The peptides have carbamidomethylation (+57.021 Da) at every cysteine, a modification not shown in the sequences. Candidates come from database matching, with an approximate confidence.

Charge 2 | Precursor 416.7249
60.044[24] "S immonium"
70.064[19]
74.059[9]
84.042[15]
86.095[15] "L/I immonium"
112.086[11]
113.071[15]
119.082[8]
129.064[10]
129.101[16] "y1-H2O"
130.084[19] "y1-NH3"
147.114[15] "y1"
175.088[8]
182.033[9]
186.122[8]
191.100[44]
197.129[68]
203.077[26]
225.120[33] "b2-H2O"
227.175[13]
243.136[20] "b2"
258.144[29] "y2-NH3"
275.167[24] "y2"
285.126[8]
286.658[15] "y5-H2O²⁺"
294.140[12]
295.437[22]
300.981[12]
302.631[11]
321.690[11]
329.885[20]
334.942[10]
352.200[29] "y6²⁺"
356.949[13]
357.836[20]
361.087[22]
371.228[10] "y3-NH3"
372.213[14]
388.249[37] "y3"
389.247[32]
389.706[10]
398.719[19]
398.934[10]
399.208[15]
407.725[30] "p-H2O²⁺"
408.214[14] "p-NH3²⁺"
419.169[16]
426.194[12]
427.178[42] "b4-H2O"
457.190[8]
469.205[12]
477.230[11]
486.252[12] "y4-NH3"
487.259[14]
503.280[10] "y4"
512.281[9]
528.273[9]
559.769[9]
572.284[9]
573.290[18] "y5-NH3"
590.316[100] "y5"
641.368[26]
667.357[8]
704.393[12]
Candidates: {"ELSDLQK": 0.99}
Chemical formula: C35H61N9O14; Theoretical neutral mass: 831.4338 Da; Error: +1.7 ppm; Explained intensity: 43%; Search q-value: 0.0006; Protein match: Pyrophosphate--fructose 6-phosphate 1-phosphotransferase subunit alpha (PFP-ALPHA, W9QWQ4); Location: 10-16

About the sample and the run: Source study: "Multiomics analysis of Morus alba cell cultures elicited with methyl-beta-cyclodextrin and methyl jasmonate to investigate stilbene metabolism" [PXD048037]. Sample species: Morus alba. The sample: material: suspension culture cells; extract: total protein, phenol extraction, tryptic digest; treatment: control (unelicited); time: 24 h. Digestion: trypsin. The instrument was 6550 iFunnel Q-TOF LC/MS, and the fragmentation method was CID.